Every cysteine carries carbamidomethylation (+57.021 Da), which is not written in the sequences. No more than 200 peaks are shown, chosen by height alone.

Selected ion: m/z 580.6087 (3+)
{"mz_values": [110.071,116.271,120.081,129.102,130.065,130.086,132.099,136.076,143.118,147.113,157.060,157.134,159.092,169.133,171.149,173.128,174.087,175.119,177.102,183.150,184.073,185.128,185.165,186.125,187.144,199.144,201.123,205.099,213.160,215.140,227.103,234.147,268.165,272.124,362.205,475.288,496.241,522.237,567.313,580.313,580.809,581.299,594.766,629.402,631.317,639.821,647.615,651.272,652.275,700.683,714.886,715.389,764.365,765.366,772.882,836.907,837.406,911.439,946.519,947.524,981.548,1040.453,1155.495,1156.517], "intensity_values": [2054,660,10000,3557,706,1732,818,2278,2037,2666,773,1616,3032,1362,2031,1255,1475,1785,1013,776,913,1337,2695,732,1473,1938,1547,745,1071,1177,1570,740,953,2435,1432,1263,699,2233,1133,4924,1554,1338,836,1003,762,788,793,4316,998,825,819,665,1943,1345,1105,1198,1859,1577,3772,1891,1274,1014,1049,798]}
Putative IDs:
  DGVVTIDEFIESCQK	0.98
Molecular formula: C74H118N18O28S
Intensity explained: 34%
Cleavages seen: 8 of 14
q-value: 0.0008
Precursor neutral mass: 1738.804 Da
Assigned peaks:
120.081	imm. F
129.102	y1-H2O
130.086	y1-NH3
147.113	y1
272.124	b3
522.237	y4
567.313	b6-H2O
651.272	y5
652.275	y5 isotope
764.365	y6
765.366	y6 isotope
911.439	y7
1040.453	y8
1155.495	y9

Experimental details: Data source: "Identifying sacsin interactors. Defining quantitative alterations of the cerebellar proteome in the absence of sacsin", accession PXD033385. Organisms in this study: Homo sapiens and Mus musculus. Recorded for this sample: strain: C57BL/6; material: cerebellum; genotype: wild type; extract: whole tissue lysate (8 M urea); method: Orbitrap Exploris 480. Cleavage enzyme: trypsin. Method used for fragmentation: HCD.